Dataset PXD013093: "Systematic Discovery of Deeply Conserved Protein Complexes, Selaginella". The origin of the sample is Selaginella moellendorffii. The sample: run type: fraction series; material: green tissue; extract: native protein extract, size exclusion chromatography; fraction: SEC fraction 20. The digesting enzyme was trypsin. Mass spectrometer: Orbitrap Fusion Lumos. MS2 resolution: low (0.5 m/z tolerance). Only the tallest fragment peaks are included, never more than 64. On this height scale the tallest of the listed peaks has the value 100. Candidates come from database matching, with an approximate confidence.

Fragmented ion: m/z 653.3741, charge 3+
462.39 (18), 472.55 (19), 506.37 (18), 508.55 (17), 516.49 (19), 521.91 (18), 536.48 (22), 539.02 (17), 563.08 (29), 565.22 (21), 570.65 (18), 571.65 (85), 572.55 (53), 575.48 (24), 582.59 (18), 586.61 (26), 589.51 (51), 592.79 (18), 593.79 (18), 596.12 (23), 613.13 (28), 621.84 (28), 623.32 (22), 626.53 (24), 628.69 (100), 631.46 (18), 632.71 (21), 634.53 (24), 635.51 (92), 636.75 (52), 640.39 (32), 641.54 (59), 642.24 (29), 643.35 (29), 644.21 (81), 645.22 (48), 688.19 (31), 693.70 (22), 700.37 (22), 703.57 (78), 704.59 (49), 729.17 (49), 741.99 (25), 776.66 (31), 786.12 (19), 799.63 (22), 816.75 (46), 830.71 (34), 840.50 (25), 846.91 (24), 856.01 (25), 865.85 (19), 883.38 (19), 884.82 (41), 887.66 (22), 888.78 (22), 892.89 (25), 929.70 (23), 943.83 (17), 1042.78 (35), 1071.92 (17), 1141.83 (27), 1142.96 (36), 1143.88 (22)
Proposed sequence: TFLNLQILQAINSLDVR
Estimated probability: 0.99
PTMs: none
Formula: C88H148N24O26
Theoretical neutral mass: 1957.0997 Da
Explained intensity: 30%
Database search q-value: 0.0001
Ions assigned:
b8^2	472.55
y9^2	508.55
b9^2	536.48
y10^2	565.22
y5 or b5	589.51
y11^2	621.84
b11^2	628.69
y6	703.57
b13^2	729.17
b14-H2O^2	776.66
y7	816.75
b7	830.71
y8	887.66
b16^2	892.89
b8	943.83
b10	1142.96
b10 iso1	1143.88